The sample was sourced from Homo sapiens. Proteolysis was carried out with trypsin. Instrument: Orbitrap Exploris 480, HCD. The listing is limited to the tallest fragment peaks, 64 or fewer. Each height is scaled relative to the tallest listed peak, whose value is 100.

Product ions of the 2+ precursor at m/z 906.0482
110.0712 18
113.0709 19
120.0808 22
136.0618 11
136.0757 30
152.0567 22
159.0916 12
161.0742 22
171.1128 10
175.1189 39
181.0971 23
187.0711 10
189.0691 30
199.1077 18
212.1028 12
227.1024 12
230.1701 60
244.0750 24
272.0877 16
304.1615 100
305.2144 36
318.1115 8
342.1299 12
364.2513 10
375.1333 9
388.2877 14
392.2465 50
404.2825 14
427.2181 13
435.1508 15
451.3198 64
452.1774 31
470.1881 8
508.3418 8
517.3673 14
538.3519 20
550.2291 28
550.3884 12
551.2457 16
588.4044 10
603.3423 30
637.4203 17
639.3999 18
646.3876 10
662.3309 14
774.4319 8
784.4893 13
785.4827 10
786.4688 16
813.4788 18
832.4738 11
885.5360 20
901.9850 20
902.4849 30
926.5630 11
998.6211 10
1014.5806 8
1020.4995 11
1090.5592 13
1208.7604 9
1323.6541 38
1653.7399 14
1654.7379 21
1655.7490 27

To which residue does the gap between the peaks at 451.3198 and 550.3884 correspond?
Subtraction gives 99.0686, which matches the residue mass of valine (V) (99.0684).

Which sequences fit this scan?
(+304.21)-SPNPLLTFSVK(+304.21)
Probability: 99%

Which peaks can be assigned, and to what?
451.3198 = y1 | 392.2465 = b1 | 305.2144 = intact tag | 603.3423 = b3 | 120.0808 = Imm-F | 885.5360 = y5 | 813.4788 = b5 | 637.4203 = y3 | 784.4893 = y4 | 550.3884 = y2 | 926.5630 = b6 | 785.4827 = a5 | 364.2513 = a1 | 998.6211 = y6 | 1208.7604 = y8

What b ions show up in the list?
b1, b3, b5 and b6.

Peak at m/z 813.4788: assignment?
Ion: b5. m/z: 813.4788. Corresponds to the first 5 residues (SPNPL), charge 1+.

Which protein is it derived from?
Pleckstrin homology-like domain family B member 2 (PHLDB2, Q86SQ0), residues 1208 to 1218.

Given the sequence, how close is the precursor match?
The theoretical m/z is 906.0498, which gives an error of -1.7 ppm.